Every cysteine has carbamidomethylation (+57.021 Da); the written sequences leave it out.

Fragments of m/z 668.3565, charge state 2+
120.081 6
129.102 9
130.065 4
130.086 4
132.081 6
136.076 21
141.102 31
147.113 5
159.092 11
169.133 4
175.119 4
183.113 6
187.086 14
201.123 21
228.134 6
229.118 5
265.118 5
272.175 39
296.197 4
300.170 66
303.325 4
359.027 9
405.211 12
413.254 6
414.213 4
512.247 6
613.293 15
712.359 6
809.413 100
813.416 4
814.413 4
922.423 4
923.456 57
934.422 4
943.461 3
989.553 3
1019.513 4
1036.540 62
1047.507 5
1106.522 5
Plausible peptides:
* LWLNPVTSYSR (0.99)
Mods: none
Calculated mass: 1334.6983 Da
Error: +0.1 ppm
Explained intensity: 76%
Bond coverage: 7 of 10
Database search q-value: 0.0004
Annotated peaks:
136.08  imm(Y)
159.09  imm(W)
175.12  y1
183.11  internal VT-18
201.12  internal VT
228.13  internal LN
272.18  a2
300.17  b2
405.21  y7(2+)
413.25  b3
414.21  internal WLN
512.25  y4
613.29  y5
712.36  y6
809.41  y7
923.46  y8
1019.51  y9-17
1036.54  y9

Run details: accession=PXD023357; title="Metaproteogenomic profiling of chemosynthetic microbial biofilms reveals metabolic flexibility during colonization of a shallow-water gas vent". Experimental condition: organism: microbial mat metagenome (Epsilon- and Gammaproteobacteria); material: filamentous microbial biofilm; setting: shallow-water marine gas vent, about 3 m depth; extract: total protein, Laemmli buffer and urea, in-gel trypsin digest; method: label-free nanoLC-MS/MS, C18, Q Exactive HF, data-dependent acquisition. enzyme=trypsin.